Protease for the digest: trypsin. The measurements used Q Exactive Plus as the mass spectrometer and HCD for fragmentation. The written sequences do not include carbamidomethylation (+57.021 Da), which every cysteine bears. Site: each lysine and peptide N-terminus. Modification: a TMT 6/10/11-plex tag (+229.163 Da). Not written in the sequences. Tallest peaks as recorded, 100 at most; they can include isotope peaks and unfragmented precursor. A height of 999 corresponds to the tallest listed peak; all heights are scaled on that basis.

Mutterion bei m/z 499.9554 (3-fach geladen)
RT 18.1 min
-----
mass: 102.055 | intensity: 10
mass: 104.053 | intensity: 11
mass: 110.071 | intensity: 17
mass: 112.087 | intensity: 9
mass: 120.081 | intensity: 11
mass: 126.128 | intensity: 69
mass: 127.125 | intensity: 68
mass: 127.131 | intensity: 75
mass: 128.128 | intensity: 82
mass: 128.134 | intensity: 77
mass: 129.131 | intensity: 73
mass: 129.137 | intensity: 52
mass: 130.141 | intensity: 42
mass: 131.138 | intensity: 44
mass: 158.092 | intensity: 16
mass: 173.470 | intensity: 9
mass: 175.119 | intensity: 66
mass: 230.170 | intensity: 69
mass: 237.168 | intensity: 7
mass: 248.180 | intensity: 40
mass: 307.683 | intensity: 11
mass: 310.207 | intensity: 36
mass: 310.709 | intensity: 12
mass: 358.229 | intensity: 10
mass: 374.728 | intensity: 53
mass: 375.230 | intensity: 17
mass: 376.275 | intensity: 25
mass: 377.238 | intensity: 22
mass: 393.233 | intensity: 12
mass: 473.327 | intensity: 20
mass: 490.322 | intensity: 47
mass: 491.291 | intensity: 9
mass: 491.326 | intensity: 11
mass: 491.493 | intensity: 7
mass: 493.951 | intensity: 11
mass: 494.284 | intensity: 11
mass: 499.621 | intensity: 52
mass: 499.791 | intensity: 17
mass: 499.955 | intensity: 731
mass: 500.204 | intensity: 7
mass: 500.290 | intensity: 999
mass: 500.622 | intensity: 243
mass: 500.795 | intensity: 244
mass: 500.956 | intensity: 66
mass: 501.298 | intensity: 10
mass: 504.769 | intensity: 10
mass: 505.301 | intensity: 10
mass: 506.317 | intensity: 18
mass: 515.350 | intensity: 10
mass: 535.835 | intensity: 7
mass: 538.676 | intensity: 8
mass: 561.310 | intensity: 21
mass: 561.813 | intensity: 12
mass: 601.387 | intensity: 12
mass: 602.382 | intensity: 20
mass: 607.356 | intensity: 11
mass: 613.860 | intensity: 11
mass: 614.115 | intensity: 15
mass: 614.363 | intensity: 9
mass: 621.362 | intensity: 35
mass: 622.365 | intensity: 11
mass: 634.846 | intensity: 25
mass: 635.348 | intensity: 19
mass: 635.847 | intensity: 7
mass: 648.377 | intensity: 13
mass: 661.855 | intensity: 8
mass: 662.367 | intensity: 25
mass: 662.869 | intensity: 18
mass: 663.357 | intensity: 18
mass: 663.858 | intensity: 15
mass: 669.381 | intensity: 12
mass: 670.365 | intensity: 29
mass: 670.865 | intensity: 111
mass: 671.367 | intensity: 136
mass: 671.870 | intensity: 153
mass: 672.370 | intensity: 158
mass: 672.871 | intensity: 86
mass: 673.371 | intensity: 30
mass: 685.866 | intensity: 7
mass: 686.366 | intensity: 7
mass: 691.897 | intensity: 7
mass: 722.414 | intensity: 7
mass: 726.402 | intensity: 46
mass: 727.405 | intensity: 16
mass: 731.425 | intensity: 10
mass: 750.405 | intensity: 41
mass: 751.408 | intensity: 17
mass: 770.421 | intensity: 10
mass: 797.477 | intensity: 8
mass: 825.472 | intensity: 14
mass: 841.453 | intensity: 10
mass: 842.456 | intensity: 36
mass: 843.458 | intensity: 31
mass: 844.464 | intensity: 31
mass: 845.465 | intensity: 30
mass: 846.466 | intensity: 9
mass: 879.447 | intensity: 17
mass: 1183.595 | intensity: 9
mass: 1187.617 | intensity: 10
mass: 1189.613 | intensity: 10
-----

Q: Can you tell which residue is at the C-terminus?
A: Arginine, written R.

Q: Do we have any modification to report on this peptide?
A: None to report.

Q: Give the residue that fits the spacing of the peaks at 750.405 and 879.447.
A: A gap of 129.042 fits glutamate (E), residue mass 129.043.

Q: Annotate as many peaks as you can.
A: E immonium at 102.06 | M immonium at 104.05 | R-NH3 immonium at 112.09 | F immonium at 120.08 | reporter ion at 126.13 | reporter ion at 127.13 | reporter ion at 127.13 | reporter ion at 128.13 | reporter ion at 128.13 | reporter ion at 129.13 | reporter ion at 129.14 | reporter ion at 130.14 | reporter ion at 131.14 | y1-NH3 at 158.09 | y1 at 175.12 | tag ion at 230.17 | y3++ at 310.21 | y3++ iso1 at 310.71 | y4++ at 374.73 | y4++ iso1 at 375.23 | b1 at 377.24 | b2 at 490.32 | b2 iso1 at 491.33 | precursor-H2O+++ at 493.95 | precursor-NH3+++ at 494.28 | precursor+++ at 499.96 | precursor+++ iso1 at 500.29 | precursor+++ iso2 at 500.62 | precursor+++ iso3 at 500.96 | y6++ at 504.77 | y2-NH3 at 515.35 | y7++ at 561.31 | y7++ iso1 at 561.81 | y3-NH3 at 602.38 | b3 at 621.36 | b3 iso1 at 622.37 | b7++ at 662.37 | b7++ iso1 at 662.87 | a4 at 722.41 | y4-NH3 at 731.43 | b4 at 750.41 | b4 iso1 at 751.41 | b5 at 879.45

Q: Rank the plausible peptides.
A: FIMEESKR, 99%